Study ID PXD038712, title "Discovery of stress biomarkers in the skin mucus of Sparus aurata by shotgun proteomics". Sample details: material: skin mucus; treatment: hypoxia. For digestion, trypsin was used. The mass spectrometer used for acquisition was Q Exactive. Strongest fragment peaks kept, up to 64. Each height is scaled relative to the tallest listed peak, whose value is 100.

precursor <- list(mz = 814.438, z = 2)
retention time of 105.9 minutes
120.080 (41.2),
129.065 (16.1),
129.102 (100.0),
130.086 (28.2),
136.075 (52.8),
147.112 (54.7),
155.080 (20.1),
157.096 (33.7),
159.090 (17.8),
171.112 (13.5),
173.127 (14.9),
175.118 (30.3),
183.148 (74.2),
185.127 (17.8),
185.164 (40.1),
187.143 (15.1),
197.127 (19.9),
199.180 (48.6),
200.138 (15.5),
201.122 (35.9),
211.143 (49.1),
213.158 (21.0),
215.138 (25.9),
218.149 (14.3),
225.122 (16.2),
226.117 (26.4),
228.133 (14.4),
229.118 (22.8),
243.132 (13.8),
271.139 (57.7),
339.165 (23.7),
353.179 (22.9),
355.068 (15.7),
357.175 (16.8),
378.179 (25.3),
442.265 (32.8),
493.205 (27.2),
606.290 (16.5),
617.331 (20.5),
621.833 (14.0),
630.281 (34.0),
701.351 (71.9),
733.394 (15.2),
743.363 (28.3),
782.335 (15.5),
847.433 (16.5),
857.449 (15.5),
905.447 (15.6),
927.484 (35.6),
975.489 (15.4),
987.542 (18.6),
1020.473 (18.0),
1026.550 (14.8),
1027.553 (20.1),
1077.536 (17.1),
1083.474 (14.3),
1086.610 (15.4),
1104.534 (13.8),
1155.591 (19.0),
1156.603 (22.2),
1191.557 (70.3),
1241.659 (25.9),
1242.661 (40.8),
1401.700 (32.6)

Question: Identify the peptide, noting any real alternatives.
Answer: LIPLSEQQLIDC[+57.0215]AK (prob. 99%)

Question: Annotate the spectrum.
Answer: 147.112 = y1 +K, 218.149 = y2 +A, 378.179 = y3 +C[+57.0215], 493.205 = y4 +D, 606.290 = y5 +I, 847.433 = y7 +QL, 975.489 = y8 +Q, 1104.534 = y9 +E, 1191.557 = y10 +S, 1401.700 = y12 +PL, 701.351 = y12^2, 129.102 = y1-H2O, 130.086 = y1-NH3, 200.138 = y2-H2O, 201.122 = y2-NH3, 199.180 = a2

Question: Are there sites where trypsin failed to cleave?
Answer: No, none.

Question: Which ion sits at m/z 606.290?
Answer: The ion y5 accounts for m/z 606.290: the last 5 residues (IDCAK), charge 1+.

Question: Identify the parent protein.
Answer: Cathepsin H (CTSH, A0A671WI07), residues 173 to 186.

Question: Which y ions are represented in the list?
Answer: y1, y2, y3, y4, y5, y7, y8, y9, y10 and y12.